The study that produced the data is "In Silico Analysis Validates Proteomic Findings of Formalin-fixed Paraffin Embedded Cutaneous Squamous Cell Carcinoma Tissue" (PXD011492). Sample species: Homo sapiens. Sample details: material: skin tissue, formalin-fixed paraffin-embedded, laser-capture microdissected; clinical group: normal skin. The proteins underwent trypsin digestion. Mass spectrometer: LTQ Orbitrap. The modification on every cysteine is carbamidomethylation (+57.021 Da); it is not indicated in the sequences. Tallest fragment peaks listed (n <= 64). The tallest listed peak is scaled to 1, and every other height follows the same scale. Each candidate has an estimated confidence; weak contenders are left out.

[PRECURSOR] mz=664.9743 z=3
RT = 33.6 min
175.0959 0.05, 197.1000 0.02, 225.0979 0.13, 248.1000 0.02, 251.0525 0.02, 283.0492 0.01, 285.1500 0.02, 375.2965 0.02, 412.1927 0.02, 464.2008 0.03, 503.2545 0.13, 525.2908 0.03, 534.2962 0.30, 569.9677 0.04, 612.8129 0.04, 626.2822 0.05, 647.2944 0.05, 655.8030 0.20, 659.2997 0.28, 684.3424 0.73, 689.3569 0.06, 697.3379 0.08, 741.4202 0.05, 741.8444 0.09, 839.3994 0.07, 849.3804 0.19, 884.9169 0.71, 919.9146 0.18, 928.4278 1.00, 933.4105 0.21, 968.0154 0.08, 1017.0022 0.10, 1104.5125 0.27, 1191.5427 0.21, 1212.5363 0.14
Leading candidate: HSASQDGQDTIRGHPGSSR [0.90]
Elemental formula: C78H125N31O31
Mass error: -7.4 ppm
Explained intensity: 66%
Neutral mass: 1991.901 Da
Order not shown by the fragments: A3-Q5, G7-D9, T10-R12, G13-H14, P15-G16, S17-R19
Fragment assignments: 175.10 y3 2+, 197.10 a2, 225.10 b2, 503.25 y5, 525.29 y10-H2O 2+, 534.30 y10 2+, 659.30 parent-NH3 3+, 684.34 y13 2+, 697.34 y7, 741.84 y14 2+, 884.92 y17 2+, 919.91 y18-NH3 2+, 928.43 y18 2+